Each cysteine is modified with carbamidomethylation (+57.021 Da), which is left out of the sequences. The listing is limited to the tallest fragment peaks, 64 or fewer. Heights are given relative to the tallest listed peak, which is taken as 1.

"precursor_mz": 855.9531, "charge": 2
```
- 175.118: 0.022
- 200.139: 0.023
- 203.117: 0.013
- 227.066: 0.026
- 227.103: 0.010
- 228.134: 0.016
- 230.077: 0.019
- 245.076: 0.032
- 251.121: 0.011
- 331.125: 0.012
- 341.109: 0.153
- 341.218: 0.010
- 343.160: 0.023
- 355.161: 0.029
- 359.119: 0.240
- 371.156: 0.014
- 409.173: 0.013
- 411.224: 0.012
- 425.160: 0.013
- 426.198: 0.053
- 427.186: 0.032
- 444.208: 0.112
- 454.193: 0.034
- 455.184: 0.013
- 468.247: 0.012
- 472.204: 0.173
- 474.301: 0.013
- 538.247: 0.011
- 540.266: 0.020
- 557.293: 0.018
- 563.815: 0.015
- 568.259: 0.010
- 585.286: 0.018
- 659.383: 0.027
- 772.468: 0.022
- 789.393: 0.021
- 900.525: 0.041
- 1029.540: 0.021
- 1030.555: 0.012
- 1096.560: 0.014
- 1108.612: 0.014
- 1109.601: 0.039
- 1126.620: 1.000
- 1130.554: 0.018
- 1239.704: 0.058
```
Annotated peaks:
175.118: y1
474.301: y4
659.383: y6
772.468: y7
900.525: y8
1126.620: y10
563.815: y10²⁺
1239.704: y11
245.076: b2
359.119: b3
472.204: b4
585.286: b5
1108.612: y10-H2O
1109.601: y10-NH3
227.066: b2-H2O
341.109: b3-H2O
454.193: b4-H2O
568.259: b5-NH3
331.125: a3
444.208: a4
557.293: a5
200.139: internal-NL-CO
227.103: internal-PE
228.134: internal-NL
230.077: internal-DN
341.218: internal-NLI
343.160: internal-DNL
355.161: internal-PEQ
468.247: internal-IPEQ
Putative peptide: EDNLIPEQINASIVR
Confidence: 0.99
Other candidates: n/a
PTMs: none | Bond coverage: 9 of 14 | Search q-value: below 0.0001 | Measured neutral mass: 1709.892 Da | Residues whose order the peaks leave open: E1-D2, P6-E7, N10-A11, S12-V14

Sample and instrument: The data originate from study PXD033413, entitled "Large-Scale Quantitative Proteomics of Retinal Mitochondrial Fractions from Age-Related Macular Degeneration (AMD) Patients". Sample from Homo sapiens. The digestion used trypsin. Acquired on Orbitrap Fusion Lumos.